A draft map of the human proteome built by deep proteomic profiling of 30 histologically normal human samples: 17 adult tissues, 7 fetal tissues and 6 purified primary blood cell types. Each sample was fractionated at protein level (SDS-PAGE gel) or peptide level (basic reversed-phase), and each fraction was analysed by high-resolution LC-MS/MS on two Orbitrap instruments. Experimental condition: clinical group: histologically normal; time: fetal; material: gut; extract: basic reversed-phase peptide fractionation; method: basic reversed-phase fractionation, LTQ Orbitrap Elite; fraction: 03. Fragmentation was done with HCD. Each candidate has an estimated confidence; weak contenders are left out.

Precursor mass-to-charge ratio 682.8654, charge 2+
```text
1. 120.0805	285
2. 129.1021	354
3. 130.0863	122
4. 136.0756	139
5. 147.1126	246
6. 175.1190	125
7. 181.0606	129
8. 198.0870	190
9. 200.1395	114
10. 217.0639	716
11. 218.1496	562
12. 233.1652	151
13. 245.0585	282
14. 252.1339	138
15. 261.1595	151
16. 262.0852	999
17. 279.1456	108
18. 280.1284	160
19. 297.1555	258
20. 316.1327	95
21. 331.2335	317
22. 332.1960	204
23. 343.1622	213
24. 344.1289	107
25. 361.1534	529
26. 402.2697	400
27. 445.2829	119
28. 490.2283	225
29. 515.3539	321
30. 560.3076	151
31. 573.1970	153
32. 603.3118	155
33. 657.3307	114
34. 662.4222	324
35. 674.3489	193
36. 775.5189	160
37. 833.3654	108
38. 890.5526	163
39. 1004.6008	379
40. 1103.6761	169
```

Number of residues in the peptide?
Its length is 12 residues.

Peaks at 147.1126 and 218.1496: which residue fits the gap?
A gap of 71.0370 fits alanine (A), residue mass 71.0371.

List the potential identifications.
M[Oxidation]NVNDLFLAIAK
Confidence in the match: 99%
Lower-ranked matches: none found

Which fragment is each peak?
147.1126: y1+; 218.1496: y2+; 331.2335: y3+; 402.2697: y4+; 515.3539: y5+; 662.4222: y6+; 262.0852: b2+; 361.1534: b3+; 129.1021: y1-H2O+; 130.0863: y1-NH3+; 200.1395: y2-H2O+; 198.0870: b2-CH4SO+; 245.0585: b2-NH3+; 297.1555: b3-CH4SO+; 344.1289: b3-NH3+; 573.1970: b5-NH3+; 674.3489: precursor-NH3++; 233.1652: int LF-CO; 261.1595: int LF; 332.1960: int FLA; 343.1622: int NDL; 445.2829: int LFLA; 490.2283: int NDLF; 120.0805: immonium F

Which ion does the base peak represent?
The peak at m/z 262.0852 belongs to b2+, i.e. the first 2 residues (MN), charge 1+.

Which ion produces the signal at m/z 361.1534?
Ion: b3+. m/z: 361.1534. Corresponds to the first 3 residues (MNV), charge 1+.

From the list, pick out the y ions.
y1, y2, y3, y4, y5 and y6.